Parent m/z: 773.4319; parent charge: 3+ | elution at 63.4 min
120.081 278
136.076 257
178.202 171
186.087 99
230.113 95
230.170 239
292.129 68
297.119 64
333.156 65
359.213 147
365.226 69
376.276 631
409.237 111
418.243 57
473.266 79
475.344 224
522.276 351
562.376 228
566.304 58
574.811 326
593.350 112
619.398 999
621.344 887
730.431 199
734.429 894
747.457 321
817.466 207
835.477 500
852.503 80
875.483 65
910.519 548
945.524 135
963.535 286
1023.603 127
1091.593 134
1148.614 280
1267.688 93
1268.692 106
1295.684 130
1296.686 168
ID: [+229.1629]-EYVLTQQGFIYQGSVK[+229.1629]
Confidence: confident, 99%
PTMs: a TMT 6/10/11-plex tag on the N-terminus and a TMT 6/10/11-plex tag on K16 | Elemental formula: C102[13C]8H170N22[15N]2O30 | Calculated mass: 2317.2724 Da | Matched intensity: 90% | Backbone bonds with an ion: 15 of 15 | Protein: Protein-glutamine gamma-glutamyltransferase 2 (Tgm2, P21981) | Residues: 158-173 | Measured neutral mass: 2317.274 Da
Annotation: immonium F = 120.081; immonium Y = 136.076; internal QG = 186.087; internal TQ = 230.113; cleaved tag = 230.170; internal YQ = 292.129; internal QGF = 333.156; b1 = 359.213; y5-H2O++ = 365.226; y1 = 376.276; y2 = 475.344; b2 = 522.276; y3 = 562.376; a3 = 593.350; y4 = 619.398; b3 = 621.344; y5-NH3 = 730.431; b4 = 734.429; y5 = 747.457; b5-H2O = 817.466; b5 = 835.477; y6 = 910.519; b6-H2O = 945.524; b6 = 963.535; y7 = 1023.603; b7 = 1091.593; b8 = 1148.614; a9 = 1267.688; a9 M+1 = 1268.692; b9 = 1295.684; b9 M+1 = 1296.686

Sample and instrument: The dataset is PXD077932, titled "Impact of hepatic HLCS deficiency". Organism of origin: Mus musculus. Recorded for this sample: run type: fraction series; material: liver; genotype: Hlcs floxed; time: 24 h fasted; tmt mix: eGFP-injected control and iCre-injected Hlcs liver knockout; fraction: 9. Proteins were cut into peptides with trypsin. Fragmentation by HCD; spectra measured on Orbitrap Fusion Lumos.